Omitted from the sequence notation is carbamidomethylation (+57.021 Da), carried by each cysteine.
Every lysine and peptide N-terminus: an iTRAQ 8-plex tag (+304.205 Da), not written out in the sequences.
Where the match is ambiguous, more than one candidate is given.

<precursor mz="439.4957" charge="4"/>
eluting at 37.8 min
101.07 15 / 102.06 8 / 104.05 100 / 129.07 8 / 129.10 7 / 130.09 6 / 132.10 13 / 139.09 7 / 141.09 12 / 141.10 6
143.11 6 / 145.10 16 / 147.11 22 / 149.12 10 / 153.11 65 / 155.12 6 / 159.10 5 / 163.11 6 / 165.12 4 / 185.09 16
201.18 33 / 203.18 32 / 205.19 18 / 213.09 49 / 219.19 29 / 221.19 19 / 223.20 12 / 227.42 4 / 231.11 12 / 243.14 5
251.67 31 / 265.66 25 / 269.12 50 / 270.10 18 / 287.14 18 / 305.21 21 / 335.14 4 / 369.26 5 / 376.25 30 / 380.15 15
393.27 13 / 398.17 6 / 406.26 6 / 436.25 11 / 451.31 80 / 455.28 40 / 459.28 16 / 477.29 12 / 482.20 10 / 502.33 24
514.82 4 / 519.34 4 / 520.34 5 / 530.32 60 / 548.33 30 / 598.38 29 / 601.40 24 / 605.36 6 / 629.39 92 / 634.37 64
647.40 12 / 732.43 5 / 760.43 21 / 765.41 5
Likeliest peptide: no reliable match

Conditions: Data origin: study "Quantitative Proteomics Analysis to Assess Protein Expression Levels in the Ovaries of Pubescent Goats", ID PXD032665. Species sampled: Capra hircus. Sample conditions: strain: Anhui white goat; material: ovary; itraq mix: prepubertal and pubertal ovaries. For digestion, trypsin was used. Instrument of acquisition: Q Exactive HF.